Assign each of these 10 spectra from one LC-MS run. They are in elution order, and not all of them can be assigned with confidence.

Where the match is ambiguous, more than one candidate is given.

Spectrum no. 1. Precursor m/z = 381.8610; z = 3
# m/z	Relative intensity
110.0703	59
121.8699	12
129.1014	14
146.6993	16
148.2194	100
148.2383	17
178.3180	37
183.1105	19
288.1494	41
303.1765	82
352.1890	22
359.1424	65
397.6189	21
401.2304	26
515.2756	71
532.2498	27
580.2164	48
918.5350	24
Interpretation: RMLNPNDQR (prob. 90%)
Peak assignments: [(303.1765, "y_2+"), (515.2756, "b_4+"), (288.1494, "b_2+"), (532.2498, "y_4+"), (401.2304, "b_3+")]

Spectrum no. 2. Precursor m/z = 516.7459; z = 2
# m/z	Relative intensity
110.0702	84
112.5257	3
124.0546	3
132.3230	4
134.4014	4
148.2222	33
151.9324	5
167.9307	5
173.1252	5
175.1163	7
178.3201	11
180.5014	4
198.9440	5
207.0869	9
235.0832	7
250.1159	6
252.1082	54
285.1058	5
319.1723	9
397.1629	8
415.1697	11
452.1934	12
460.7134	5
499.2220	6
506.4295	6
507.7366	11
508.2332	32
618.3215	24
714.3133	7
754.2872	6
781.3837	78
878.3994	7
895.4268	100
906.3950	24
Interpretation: HNYGLEGSR (prob. 90%)
Peak assignments: [(895.4268, "y_8+"), (110.0702, "H immonium"), (781.3837, "y_7+"), (252.1082, "b_2+"), (508.2332, "precursor-NH3++"), (618.3215, "y_6+"), (507.7366, "precursor-H2O++"), (415.1697, "b_3+"), (319.1723, "y_3+"), (397.1629, "b_3-H2O+"), (714.3133, "b_6+"), (235.0832, "b_2-NH3+"), (878.3994, "y_8-NH3+"), (175.1163, "y_1+")]

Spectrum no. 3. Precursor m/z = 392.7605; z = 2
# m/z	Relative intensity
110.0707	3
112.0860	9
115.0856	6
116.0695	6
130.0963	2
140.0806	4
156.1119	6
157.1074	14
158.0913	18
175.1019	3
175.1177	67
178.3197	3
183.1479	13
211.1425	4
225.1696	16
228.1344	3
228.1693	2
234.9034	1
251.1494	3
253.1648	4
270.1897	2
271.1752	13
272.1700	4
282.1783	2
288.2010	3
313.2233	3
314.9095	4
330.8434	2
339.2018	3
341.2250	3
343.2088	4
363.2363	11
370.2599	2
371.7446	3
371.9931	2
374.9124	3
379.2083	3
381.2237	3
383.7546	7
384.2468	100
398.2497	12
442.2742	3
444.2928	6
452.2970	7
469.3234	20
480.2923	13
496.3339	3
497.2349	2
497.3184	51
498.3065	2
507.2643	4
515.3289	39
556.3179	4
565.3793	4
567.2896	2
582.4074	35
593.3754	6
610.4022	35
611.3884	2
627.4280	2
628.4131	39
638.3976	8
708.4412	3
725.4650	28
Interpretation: RIAGVLR (prob. 90%)
Peak assignments: [(384.2468, "precursor-NH3++"), (175.1177, "y_1+"), (497.3184, "b_5+"), (515.3289, "y_5+"), (628.4131, "y_6+"), (582.4074, "a_6+"), (610.4022, "b_6+"), (469.3234, "a_5+"), (158.0913, "y_1-NH3+"), (157.1074, "y_1-H2O+"), (271.1752, "y_2-NH3+"), (480.2923, "b_5-NH3+"), (398.2497, "b_4+"), (112.0860, "R-NH3 immonium"), (383.7546, "precursor-H2O++"), (593.3754, "b_6-NH3+"), (444.2928, "y_4+"), (253.1648, "b_2-NH3+"), (381.2237, "b_4-NH3+"), (288.2010, "y_2+"), (341.2250, "b_3+"), (228.1344, "AGV internal"), (611.3884, "y_6-NH3+"), (498.3065, "y_5-NH3+"), (270.1897, "b_2+")]

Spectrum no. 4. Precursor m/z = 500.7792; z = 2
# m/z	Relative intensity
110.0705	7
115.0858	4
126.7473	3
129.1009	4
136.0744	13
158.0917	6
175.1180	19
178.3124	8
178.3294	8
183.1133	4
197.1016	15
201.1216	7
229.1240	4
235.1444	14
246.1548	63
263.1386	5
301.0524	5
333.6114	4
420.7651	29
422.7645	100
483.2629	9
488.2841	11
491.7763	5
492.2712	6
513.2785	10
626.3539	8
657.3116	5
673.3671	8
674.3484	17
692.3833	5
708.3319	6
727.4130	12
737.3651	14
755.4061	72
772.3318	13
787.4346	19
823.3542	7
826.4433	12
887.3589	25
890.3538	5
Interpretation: GRLGELEAR (prob. 95%)
Peak assignments: [(755.4061, "b_7+"), (246.1548, "y_2+"), (787.4346, "y_7+"), (175.1180, "y_1+"), (674.3484, "y_6+"), (197.1016, "b_2-NH3+"), (727.4130, "a_7+"), (826.4433, "b_8+"), (488.2841, "y_4+"), (513.2785, "b_5+"), (492.2712, "precursor-NH3++"), (158.0917, "y_1-NH3+"), (491.7763, "precursor-H2O++")]

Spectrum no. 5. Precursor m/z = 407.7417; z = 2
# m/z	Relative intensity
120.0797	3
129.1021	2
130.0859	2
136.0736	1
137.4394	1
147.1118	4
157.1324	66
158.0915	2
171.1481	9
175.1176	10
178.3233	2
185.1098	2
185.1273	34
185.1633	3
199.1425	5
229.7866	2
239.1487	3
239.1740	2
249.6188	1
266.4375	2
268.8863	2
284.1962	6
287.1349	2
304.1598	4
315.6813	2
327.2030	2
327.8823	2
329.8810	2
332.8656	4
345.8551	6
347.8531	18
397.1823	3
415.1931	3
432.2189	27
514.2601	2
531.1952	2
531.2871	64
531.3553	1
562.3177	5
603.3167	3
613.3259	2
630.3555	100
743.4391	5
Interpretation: ALVVQER (prob. 98%)
Peak assignments: [(630.3555, "y_5+"), (157.1324, "a_2+"), (531.2871, "y_4+"), (185.1273, "b_2+"), (432.2189, "y_3+"), (175.1176, "y_1+"), (171.1481, "VV-CO internal"), (284.1962, "b_3+"), (743.4391, "y_6+"), (199.1425, "VV internal"), (304.1598, "y_2+"), (415.1931, "y_3-NH3+"), (613.3259, "y_5-NH3+"), (158.0915, "y_1-NH3+"), (315.6813, "y_5++"), (327.2030, "VVQ internal"), (514.2601, "y_4-NH3+"), (287.1349, "y_2-NH3+")]

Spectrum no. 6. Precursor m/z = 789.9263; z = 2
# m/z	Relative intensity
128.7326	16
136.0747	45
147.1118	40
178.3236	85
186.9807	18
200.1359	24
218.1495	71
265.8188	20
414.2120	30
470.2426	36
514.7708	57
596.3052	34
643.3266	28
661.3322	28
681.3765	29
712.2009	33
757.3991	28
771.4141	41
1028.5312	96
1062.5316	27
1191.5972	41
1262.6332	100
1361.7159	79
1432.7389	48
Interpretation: RTEELQTVAYAVAK (prob. 90%)
Peak assignments: [(1262.6332, "b_11+"), (1028.5312, "b_9+"), (218.1495, "y_2+"), (514.7708, "b_9++"), (1432.7389, "b_13+"), (136.0747, "Y immonium"), (1191.5972, "b_10+"), (147.1118, "y_1+"), (470.2426, "b_8-H2O++"), (596.3052, "b_10++")]

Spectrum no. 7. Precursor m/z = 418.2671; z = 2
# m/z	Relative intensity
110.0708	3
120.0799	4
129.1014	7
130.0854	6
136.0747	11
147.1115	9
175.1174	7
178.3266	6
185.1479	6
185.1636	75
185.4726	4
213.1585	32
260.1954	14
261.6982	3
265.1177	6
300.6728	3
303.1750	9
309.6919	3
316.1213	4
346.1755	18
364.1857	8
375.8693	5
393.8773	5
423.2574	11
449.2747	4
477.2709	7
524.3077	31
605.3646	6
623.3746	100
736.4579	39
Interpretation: VLVTYLK (prob. 98%)
Peak assignments: [(623.3746, "y_5+"), (185.1636, "a_2+"), (736.4579, "y_6+"), (213.1585, "b_2+"), (524.3077, "y_4+"), (346.1755, "VTY-H2O internal"), (260.1954, "y_2+"), (136.0747, "Y immonium"), (423.2574, "y_3+"), (147.1115, "y_1+"), (364.1857, "VTY internal"), (129.1014, "y_1-H2O+"), (477.2709, "LVTY internal"), (130.0854, "y_1-NH3+"), (265.1177, "TY internal"), (605.3646, "y_5-H2O+")]

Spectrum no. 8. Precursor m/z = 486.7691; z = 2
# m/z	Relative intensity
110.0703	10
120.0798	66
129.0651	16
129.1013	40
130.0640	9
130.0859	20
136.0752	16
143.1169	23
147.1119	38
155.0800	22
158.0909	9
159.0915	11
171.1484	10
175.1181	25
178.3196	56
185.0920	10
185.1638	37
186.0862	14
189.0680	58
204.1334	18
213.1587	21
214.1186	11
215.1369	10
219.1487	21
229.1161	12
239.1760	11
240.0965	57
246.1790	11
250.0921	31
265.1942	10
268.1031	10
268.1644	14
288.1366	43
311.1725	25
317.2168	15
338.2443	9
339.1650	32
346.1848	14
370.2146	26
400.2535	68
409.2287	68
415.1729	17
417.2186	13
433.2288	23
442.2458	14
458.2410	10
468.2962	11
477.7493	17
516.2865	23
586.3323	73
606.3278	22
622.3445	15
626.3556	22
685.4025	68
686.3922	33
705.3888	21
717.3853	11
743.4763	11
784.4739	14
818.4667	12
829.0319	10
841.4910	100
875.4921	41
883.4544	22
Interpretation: MGVVWPVGK (prob. 99%)
Peak assignments: [(841.4910, "y_8+"), (586.3323, "y_5+"), (400.2535, "y_4+"), (685.4025, "y_6+"), (189.0680, "b_2+"), (288.1366, "b_3+"), (129.1013, "y_1-H2O+"), (147.1119, "y_1+"), (130.0859, "y_1-NH3+"), (204.1334, "y_2+"), (442.2458, "GVVW internal"), (784.4739, "y_7+"), (159.0915, "W immonium")]

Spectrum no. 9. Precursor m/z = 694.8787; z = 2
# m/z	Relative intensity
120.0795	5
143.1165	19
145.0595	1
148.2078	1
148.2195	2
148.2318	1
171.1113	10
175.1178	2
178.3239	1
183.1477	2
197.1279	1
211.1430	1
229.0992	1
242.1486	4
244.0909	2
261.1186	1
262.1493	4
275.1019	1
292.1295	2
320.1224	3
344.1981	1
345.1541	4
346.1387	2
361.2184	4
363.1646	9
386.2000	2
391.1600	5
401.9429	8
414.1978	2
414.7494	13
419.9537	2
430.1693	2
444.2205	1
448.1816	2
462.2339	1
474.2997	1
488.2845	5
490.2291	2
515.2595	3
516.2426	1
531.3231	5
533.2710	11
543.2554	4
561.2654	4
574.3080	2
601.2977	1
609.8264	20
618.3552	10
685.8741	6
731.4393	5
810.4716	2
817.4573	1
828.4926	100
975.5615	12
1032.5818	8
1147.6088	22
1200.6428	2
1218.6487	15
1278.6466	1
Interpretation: QSPTFPLEVSKR (prob. 90%)
Peak assignments: [(828.4926, "y_7+"), (414.7494, "y_7++"), (975.5615, "y_8+"), (533.2710, "a_5+"), (618.3552, "y_5+"), (685.8741, "precursor-H2O++"), (488.2845, "y_8++"), (731.4393, "y_6+"), (120.0795, "F immonium"), (561.2654, "b_5+"), (543.2554, "b_5-H2O+"), (414.1978, "b_4+"), (183.1477, "PL-CO internal"), (386.2000, "a_4+"), (175.1178, "y_1+"), (211.1430, "PL internal")]

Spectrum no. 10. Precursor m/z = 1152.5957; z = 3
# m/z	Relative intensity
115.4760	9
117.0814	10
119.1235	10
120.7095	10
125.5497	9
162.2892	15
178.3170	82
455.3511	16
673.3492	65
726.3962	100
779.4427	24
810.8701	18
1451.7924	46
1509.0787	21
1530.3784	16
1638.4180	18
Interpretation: SALHPSAPTSQSGLDGGGITGLPPPAVAFVPPGTSSK (prob. 60%)
Peak assignments: [(726.3962, "y_15++"), (673.3492, "y_7+"), (1451.7924, "y_15+"), (810.8701, "b_18++")]

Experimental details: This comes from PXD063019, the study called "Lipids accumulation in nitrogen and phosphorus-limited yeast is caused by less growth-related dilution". The study's record names Yarrowia lipolytica and Rhodotorula toruloides. Experimental condition: strain: IFO0880; material: cells; method: label-free data-dependent acquisition, Orbitrap Fusion Lumos. Protease: trypsin. How were the ions fragmented? By HCD.